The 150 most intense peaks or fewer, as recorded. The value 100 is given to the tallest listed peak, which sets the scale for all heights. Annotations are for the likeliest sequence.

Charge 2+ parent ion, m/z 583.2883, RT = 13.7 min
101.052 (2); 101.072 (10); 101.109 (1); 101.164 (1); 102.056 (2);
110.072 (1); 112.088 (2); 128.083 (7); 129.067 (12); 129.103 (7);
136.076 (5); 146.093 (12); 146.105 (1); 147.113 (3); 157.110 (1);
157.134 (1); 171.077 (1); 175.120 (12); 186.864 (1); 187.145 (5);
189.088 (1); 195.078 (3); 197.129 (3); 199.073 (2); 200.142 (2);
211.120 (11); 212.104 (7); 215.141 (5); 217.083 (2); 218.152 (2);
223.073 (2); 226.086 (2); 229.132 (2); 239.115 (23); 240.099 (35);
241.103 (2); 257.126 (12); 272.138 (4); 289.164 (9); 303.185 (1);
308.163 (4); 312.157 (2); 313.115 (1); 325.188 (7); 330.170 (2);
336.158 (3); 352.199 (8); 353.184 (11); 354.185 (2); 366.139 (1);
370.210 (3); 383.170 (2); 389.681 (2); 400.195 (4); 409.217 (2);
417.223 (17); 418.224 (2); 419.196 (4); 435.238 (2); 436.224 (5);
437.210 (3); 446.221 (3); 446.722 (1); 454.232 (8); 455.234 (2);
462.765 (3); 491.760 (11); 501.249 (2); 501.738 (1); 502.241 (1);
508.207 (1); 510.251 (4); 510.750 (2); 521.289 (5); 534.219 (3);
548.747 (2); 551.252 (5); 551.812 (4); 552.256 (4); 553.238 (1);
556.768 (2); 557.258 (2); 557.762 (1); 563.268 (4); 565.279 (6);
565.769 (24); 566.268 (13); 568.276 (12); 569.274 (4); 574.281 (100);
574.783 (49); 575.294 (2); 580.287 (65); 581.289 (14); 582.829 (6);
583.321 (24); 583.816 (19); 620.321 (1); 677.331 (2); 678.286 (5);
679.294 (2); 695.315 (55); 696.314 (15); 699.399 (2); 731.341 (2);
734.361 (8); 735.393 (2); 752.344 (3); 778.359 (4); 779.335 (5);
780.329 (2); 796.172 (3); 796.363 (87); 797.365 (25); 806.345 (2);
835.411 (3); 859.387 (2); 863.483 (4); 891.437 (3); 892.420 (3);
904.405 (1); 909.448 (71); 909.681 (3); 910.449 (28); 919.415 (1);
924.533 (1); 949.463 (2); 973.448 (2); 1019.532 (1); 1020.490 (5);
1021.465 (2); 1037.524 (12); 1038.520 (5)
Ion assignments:
175.120,y(1)
289.164,y(2)
417.223,y(3)
580.287,y(4)
695.315,y(5)
796.363,y(6)
909.448,y(7)
257.126,b(2)
370.210,b(3)
157.110,y(1)-H2O
272.138,y(2)-NH3
400.195,y(3)-NH3
678.286,y(5)-NH3
778.359,y(6)-H2O
779.335,y(6)-NH3
389.681,y(6)-H2O(2+)
891.437,y(7)-H2O
892.420,y(7)-NH3
446.221,y(7)-H2O(2+)
510.251,y(8)-H2O(2+)
239.115,b(2)-H2O
240.099,b(2)-NH3
352.199,b(3)-H2O
353.184,b(3)-NH3
454.232,b(4)-NH3
568.276,b(5)-H2O
731.341,b(6)-H2O
973.448,b(8)-H2O
101.072,a(1)
229.132,a(2)
574.281,parent-H2O(2+)
187.145,int LT-CO
189.088,int TD-CO
197.129,int LT-H2O
199.073,int TD-H2O
215.141,int LT
217.083,int TD
312.157,int LTD-H2O
330.170,int LTD
508.207,int TDYQ
112.088,imm(R-NH3)
136.076,imm(Y)
241.103,b(2)-NH3 M+1
354.185,b(3)-NH3 M+1
418.224,y(3) M+1
446.722,y(7)-H2O(2+) M+1
455.234,b(4)-NH3 M+1
510.750,y(8)-H2O(2+) M+1
569.274,b(5)-H2O M+1
574.783,parent-H2O(2+) M+1
581.289,y(4) M+1
679.294,y(5)-NH3 M+1
696.314,y(5) M+1
797.365,y(6) M+1
910.449,y(7) M+1
Top candidate: QQLTDYQNR
Match probability: 99%
Modified residues: none; Elemental formula: C48H76N16O18; Monoisotopic mass: 1164.5523 Da; Explained intensity: 70%; Backbone bonds with an ion: 7 of 8; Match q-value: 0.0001; From protein: ATPase (C3Y92_05965, A0A4P6HI36); Position in protein: 1073-1081

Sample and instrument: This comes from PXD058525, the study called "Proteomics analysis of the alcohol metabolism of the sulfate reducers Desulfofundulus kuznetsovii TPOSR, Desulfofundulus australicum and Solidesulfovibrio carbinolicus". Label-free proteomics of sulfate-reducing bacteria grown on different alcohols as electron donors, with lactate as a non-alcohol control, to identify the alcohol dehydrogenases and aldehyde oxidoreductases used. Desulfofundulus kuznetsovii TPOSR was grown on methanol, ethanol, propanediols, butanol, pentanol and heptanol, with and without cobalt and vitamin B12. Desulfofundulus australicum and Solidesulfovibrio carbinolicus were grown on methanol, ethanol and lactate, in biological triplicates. Conditions of this sample: material: cells; genotype: wild type; treatment: electron donor: methanol; dose: 20 mM; medium: sulfate basal medium with cobalt and vitamin B12; time: mid-exponential phase. The digest was prepared with trypsin. The spectra come from Orbitrap Exploris 480, and fragmentation was by HCD.